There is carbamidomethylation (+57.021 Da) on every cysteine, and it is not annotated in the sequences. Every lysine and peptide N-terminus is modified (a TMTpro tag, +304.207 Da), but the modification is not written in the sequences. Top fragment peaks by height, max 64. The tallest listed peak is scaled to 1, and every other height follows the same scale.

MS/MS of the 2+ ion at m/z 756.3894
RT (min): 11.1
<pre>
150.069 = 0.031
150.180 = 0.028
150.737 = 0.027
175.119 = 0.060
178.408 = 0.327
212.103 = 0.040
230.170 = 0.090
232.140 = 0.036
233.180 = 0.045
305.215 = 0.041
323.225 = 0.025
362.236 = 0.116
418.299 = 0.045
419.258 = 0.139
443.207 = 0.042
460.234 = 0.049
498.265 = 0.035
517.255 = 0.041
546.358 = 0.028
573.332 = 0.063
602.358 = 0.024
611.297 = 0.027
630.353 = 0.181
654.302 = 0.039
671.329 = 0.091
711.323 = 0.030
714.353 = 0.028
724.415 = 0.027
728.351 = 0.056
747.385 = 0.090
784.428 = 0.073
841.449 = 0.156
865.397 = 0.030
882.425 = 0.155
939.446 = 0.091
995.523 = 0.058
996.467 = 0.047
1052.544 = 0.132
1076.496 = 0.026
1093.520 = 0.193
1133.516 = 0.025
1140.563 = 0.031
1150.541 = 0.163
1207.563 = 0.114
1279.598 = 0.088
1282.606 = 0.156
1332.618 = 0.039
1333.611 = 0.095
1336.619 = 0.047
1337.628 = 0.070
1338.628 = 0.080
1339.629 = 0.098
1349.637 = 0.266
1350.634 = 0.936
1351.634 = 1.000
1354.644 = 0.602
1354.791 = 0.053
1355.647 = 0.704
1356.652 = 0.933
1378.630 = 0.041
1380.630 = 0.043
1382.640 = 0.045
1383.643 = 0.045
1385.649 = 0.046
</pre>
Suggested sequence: GGPGGPGGPGGPMGR [high]
PTMs: only the fixed ones
Formula: C57[13C]7H103N19[15N]2O19S
Intensity explained: 27%
Bonds covered: 11 of 14
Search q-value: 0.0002
Taxon: Homo sapiens
Measured neutral mass: 1510.764 Da
Ion assignments:
175.119,y1+
232.140,y2+
460.234,y4+
517.255,y5+
671.329,y7+
728.351,y8+
882.425,y10+
939.446,y11+
996.467,y12+
1093.520,y13+
1150.541,y14+
362.236,b1+
419.258,b2+
573.332,b4+
630.353,b5+
784.428,b7+
841.449,b8+
995.523,b10+
1052.544,b11+
443.207,y4-NH3+
654.302,y7-NH3+
711.323,y8-NH3+
865.397,y10-NH3+
1076.496,y13-NH3+
1133.516,y14-NH3+
602.358,a5+
747.385,parent-H2O++
212.103,int GPG
305.215,tag ion

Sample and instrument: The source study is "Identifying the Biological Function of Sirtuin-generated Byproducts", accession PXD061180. This sample is of Homo sapiens origin. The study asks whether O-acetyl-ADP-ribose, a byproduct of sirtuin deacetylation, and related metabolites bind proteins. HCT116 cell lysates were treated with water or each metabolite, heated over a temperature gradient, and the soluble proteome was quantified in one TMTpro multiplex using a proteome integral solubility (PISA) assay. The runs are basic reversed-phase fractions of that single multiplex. For digestion, trypsin was used. Instrument and fragmentation method: Orbitrap Fusion Lumos, HCD.